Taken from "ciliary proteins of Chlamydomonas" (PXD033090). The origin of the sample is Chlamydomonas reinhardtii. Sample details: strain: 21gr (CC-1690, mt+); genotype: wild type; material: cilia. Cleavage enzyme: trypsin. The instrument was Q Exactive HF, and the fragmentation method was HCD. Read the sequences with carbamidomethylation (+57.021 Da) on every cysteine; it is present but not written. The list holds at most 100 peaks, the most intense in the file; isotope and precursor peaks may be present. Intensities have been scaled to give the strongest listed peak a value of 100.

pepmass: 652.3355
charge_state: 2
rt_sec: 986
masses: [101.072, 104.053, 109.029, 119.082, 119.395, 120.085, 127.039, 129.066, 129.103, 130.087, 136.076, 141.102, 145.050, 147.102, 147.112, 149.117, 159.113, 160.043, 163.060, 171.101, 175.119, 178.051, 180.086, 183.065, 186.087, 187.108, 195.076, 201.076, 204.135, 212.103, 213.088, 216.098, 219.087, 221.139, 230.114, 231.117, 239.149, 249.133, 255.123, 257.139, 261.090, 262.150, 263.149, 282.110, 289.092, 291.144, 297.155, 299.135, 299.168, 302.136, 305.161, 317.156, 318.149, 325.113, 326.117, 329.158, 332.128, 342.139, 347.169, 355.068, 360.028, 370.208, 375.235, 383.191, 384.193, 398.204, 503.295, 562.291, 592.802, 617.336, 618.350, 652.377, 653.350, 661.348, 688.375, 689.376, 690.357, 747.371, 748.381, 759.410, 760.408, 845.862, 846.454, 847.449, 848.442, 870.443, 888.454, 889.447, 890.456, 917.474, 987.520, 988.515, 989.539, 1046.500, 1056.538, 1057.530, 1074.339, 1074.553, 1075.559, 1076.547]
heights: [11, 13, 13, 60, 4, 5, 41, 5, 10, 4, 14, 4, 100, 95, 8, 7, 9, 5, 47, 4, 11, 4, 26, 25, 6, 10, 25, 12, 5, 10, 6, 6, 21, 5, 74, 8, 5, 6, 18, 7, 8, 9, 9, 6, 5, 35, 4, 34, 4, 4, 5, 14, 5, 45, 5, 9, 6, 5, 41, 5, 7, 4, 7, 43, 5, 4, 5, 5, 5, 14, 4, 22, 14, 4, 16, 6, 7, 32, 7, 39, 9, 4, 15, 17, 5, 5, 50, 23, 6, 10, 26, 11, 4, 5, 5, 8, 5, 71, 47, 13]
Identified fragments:
y_1+	175.119
y_2+	262.150
y_3+	375.235
y_4+	503.295
y_5+	617.336
y_6+	688.375
y_7+	759.410
y_8+	888.454
y_9+	987.520
y_10+	1074.553
b_2+	230.114
y_8-H2O+	870.443
y_10-H2O+	1056.538
y_10-NH3+	1057.530
y_11-H2O++	592.802
b_2-H2O+	212.103
b_2-NH3+	213.088
b_3-H2O+	299.135
b_4-H2O+	398.204
imm Q	101.072
b_2+ M+1	231.117
y_6+ M+1	689.376
y_7+ M+1	760.408
y_9+ M+1	988.515
y_10+ M+1	1075.559
Proposed sequence: TQSVEAANQLSR, very strong, 99%
Modified residues: none; Chemical formula: C52H90N18O21; Calculated monoisotopic mass: 1302.6528 Da; Mass error: +2.8 ppm; Share of listed intensity explained: 31%; Bond coverage: 10 of 11; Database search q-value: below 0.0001; Source protein: Intraflagellar transport protein 144 (IFT144, A9XPA7); Residues: 966-977; Observed mass: 1302.656 Da; Order not fixed by the main ion series: T1-Q2